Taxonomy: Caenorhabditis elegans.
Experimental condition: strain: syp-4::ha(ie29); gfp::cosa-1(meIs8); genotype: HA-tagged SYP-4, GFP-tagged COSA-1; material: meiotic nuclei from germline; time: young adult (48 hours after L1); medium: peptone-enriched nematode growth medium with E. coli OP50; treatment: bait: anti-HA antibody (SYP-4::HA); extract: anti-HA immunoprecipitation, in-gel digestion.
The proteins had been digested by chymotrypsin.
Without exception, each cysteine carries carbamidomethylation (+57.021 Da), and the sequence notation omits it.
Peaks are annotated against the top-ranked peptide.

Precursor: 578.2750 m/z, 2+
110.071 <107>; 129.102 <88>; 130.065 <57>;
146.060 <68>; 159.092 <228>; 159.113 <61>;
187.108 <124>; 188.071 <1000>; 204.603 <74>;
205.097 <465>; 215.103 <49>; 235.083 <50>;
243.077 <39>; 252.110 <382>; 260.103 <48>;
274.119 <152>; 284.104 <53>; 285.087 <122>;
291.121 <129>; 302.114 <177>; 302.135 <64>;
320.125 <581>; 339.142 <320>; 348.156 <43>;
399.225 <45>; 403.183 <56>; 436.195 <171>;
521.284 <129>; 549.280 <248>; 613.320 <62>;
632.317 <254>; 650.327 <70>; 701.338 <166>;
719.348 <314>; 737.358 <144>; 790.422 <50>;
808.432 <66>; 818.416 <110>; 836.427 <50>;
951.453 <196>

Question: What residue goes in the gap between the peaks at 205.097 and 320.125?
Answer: The gap amounts to 115.028; the matching residue is aspartate (D) at residue mass 115.027.

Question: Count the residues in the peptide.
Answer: Residues: 10.

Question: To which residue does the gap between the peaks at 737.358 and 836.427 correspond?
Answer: With a residue mass of 99.068, valine (V) matches the gap of 99.069.

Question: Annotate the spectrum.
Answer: 110.07 [immonium H], 159.09 [immonium W], 159.11 [SV-CO internal], 187.11 [SV internal], 205.10 [y1], 215.10 [VD internal], 235.08 [b2-NH3], 252.11 [b2], 302.11 [y2-H2O], 302.14 [SVD internal], 320.13 [y2], 339.14 [b3], 399.23 [SPIT internal], 403.18 [TSVD internal], 436.20 [b4], 521.28 [a5], 549.28 [b5], 613.32 [PITSVD internal], 632.32 [b6-H2O], 650.33 [b6], 719.35 [b7-H2O], 737.36 [b7], 808.43 [a8], 818.42 [b8-H2O], 836.43 [b8], 951.45 [b9]

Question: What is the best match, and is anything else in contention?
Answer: HNSPITSVDW 0.99

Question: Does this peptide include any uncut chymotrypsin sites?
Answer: Zero missed sites.

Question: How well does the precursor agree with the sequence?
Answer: From the calculated m/z, 578.2751, an error of -0.2 ppm follows.